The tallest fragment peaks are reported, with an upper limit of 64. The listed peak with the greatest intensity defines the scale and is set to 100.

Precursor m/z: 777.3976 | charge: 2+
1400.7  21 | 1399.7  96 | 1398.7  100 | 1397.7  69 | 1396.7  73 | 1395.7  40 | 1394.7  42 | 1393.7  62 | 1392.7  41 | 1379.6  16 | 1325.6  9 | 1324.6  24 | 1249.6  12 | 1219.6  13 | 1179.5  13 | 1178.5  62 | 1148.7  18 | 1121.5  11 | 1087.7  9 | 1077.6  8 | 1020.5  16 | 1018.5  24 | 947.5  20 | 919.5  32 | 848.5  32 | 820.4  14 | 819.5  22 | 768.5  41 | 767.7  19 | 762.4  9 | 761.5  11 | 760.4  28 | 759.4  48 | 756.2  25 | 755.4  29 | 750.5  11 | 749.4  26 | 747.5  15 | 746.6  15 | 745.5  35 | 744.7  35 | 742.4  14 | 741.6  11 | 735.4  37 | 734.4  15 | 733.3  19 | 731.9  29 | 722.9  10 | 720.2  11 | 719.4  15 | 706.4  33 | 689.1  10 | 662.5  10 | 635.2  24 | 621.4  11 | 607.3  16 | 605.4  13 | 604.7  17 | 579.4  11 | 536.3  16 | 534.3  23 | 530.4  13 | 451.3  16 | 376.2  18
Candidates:
1. [+304.2071]-AC[+57.0215]AQLATGAAC[+57.0215]R (0.99)
Theoretical neutral mass: 1552.7775 Da
Precursor mass error: +2.0 ppm
Intensity explained: 30%
Bond coverage: 11 of 11
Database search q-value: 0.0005
Protein: Protein deacetylase HDAC6 (HDAC6, Q9UBN7)
Protein's organism: Homo sapiens
Observed mass: 1552.781 Da
Residues the ladder does not order: none
Fragment ions: 376.2 -> b1; 534.3 -> y5; 536.3 -> b2; 579.4 -> a3; 607.3 -> b3; 635.2 -> y6; 706.4 -> y7; 735.4 -> b4; 768.5 -> parent-H2O(2+); 819.5 -> y8; 848.5 -> b5; 919.5 -> b6; 947.5 -> y9; 1018.5 -> y10; 1020.5 -> b7; 1077.6 -> b8; 1148.7 -> b9; 1178.5 -> y11; 1179.5 -> y11 M+1; 1219.6 -> b10; 1379.6 -> b11

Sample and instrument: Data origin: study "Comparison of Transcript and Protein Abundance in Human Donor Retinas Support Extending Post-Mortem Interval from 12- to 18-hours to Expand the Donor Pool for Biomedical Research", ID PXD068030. Derived from Homo sapiens. Digested with trypsin. For these measurements the instrument was Orbitrap Eclipse and fragmentation was done by CID. Fragment masses are of low resolution, good to about 0.5 m/z.